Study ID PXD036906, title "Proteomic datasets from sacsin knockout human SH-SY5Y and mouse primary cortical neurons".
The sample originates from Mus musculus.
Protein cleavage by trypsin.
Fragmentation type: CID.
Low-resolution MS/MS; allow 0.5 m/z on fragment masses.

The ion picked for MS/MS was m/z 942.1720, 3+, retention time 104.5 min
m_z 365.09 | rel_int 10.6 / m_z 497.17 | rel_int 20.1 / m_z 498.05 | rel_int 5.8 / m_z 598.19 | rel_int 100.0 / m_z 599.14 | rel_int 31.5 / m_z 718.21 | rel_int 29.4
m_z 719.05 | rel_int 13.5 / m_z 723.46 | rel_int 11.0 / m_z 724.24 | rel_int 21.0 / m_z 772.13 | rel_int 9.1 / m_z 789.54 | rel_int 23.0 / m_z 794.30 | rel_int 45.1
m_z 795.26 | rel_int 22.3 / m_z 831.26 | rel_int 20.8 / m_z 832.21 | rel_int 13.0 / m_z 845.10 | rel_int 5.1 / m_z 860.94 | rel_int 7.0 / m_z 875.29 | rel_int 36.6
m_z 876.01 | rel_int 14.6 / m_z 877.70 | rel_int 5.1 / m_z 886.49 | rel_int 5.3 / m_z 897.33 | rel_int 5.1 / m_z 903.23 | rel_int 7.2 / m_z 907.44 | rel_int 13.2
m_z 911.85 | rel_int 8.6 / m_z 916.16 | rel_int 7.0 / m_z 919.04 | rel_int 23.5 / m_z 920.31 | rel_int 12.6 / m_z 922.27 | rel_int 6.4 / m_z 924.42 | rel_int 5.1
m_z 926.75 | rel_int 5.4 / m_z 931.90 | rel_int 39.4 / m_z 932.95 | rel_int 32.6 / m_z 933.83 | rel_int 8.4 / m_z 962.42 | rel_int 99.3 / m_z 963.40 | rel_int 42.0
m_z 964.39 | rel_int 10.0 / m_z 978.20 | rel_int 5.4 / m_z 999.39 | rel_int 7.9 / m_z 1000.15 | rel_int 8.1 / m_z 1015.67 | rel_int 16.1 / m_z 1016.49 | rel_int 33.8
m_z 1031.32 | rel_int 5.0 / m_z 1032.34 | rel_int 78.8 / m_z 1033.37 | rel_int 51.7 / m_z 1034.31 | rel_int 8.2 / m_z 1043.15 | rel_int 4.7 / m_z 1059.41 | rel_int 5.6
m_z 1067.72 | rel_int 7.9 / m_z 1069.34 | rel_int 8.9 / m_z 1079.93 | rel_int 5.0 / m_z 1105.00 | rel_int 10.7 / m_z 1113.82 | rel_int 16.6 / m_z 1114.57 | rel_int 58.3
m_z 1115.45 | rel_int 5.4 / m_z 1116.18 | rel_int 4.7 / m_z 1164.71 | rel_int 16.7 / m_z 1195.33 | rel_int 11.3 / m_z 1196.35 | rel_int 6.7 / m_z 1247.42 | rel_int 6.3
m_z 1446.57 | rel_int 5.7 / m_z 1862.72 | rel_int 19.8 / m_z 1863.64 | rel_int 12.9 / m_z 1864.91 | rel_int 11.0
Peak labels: 497.17 (y4) | 598.19 (y5) | 794.30 (y7) | 962.42 (y9) | 897.33 (y17(2+)) | 1032.34 (b8) | 1446.57 (b12) | 724.24 (b12(2+)) | 789.54 (b13(2+)) | 875.29 (b15(2+)) | 1862.72 (b16) | 931.90 (b16(2+)) | 1016.49 (b18(2+)) | 1114.57 (b20(2+)) | 1164.71 (b21(2+)) | 1105.00 (b20-18(2+)) | 498.05 (y4 iso1) | 599.14 (y5 iso1) | 795.26 (y7 iso1) | 963.40 (y9 iso1) | 1033.37 (b8 iso1) | 1863.64 (b16 iso1)
Best hit: (tmt)-TGANAQFLPGFLMGDLPAPVTPQPR
Assignment confidence: good, 90%
Modified residues: a TMT 6/10/11-plex tag on the N-terminus
Chemical formula: C126[13C]4H203N32[15N]O35S
Mass error: -0.1 ppm
Bond coverage: 8 of 24
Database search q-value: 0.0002
From protein: Nucleoporin NUP35 (Nup35, Q8R4R6)
Position in protein: 28-52
Protein's organism: Mus musculus
Precursor neutral mass: 2823.494 Da
Order taken from the database: T1-L8, P9-L12, G14-D15, P17-A18, P19-V20, P22-R25